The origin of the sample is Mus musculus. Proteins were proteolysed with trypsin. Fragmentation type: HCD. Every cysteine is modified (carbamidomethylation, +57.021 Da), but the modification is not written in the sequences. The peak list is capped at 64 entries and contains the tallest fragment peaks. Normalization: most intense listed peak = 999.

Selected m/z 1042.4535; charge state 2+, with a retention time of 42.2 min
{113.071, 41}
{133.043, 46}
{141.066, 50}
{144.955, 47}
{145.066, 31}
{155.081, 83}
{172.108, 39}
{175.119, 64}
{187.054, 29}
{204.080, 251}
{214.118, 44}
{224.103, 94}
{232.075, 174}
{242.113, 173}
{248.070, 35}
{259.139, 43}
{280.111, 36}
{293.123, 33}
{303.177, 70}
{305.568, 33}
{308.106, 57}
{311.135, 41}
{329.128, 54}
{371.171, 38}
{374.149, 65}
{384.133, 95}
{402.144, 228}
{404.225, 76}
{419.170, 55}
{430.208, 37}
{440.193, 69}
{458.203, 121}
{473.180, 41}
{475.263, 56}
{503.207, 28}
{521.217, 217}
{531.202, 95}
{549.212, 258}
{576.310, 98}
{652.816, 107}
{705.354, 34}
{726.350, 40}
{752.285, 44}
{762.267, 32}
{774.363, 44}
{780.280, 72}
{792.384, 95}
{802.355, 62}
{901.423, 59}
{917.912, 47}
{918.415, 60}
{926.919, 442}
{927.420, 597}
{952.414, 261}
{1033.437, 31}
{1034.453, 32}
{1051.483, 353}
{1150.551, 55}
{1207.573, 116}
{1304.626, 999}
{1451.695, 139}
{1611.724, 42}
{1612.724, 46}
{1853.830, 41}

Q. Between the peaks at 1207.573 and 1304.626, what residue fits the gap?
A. They sit 97.053 apart, and that matches proline (P) (residue mass 97.053).

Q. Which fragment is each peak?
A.
  133.043 a1
  155.081 int PG
  175.119 y1
  204.080 a2
  224.103 int PGS-H2O
  232.075 b2
  242.113 int PGS
  248.070 int SC
  280.111 int CF-CO
  303.177 y3
  308.106 int CF
  329.128 b3
  402.144 int PGSC
  404.225 y4
  473.180 b5
  475.263 y5
  549.212 int PGSCF
  576.310 y6
  652.816 y13(2+)
  705.354 y7
  726.350 y14(2+)
  752.285 a7
  762.267 b7-H2O
  780.280 b7
  792.384 y8
  917.912 y18-H2O(2+)
  918.415 y18-H2O(2+)+i
  926.919 y18(2+)
  927.420 y18(2+)+i
  952.414 y9
  1034.453 y10-NH3
  1051.483 y10
  1150.551 y11
  1207.573 y12
  1304.626 y13
  1451.695 y14
  1611.724 y15
  1612.724 y15+i

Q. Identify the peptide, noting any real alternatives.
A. CAPGSCFPGVVCSETATGAR
Est. probability: 0.99
Could also be: none in contention

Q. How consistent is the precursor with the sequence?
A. The error is +0.2 ppm relative to the theoretical m/z of 1042.4533.

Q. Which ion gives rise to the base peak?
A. The peak at m/z 1304.626 is assigned to y13, which represents the last 13 residues (PGVVCSETATGAR), charge 1+.